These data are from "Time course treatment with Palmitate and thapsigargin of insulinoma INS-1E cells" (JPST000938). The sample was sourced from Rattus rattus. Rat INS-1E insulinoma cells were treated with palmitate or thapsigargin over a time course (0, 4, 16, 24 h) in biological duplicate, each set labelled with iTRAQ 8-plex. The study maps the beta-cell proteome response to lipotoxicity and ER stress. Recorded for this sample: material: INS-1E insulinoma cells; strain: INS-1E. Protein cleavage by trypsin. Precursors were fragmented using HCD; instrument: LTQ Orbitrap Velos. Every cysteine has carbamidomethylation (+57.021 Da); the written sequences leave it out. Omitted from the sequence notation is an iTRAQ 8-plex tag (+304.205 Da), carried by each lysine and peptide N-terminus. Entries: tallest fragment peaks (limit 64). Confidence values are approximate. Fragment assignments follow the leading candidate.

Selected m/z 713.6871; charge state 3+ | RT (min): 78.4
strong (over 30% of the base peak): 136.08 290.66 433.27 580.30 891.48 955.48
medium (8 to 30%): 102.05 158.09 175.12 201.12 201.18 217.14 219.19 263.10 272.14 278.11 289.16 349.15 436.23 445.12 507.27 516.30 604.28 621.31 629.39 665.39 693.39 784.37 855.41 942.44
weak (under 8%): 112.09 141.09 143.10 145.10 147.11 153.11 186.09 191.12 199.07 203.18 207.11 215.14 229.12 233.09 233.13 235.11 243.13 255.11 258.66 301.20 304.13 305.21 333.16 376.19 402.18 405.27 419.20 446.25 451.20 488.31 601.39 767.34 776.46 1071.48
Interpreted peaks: 175.12 y1 +R, 289.16 y2 +N, 436.23 y3 +F, 507.27 y4 +A, 621.31 y5 +N, 784.37 y6 +Y, 855.41 y7 +A, 942.44 y8 +S, 1071.48 y9 +E, 433.27 b1 +Q, 580.30 b2 +M[Oxidation], 693.39 b3 +L, 955.48 b5 +FD, 158.09 y1-NH3, 272.14 y2-NH3, 419.20 y3-NH3, 604.28 y5-NH3, 767.34 y6-NH3, 516.30 b2-CH4SO, 629.39 b3-CH4SO, 776.46 b4-CH4SO, 891.48 b5-CH4SO, 405.27 a1, 665.39 a3, 186.09 NA internal, 201.12 DL-CO internal, 207.11 AY-CO internal, 215.14 LE-CO internal, 229.12 DL internal, 235.11 AY internal, 243.13 LE internal, 263.10 FD internal, 278.11 YN internal, 333.16 NAF internal, 349.15 AYN internal, 376.19 LFD internal, 102.05 immonium E, 112.09 immonium R-NH3, 136.08 immonium Y, 305.21 intact tag
Best hit: QM[Oxidation]LFDLESAYNAFNR
Probability: 99%
Chemical formula: C88[13C]7H143N24[15N]O29S
Calculated mass: 2138.0409 Da
Error: -0.7 ppm
Share of listed intensity explained: 79%
Cleavages seen: 13 of 14
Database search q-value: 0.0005
Order taken from the database: F4-D5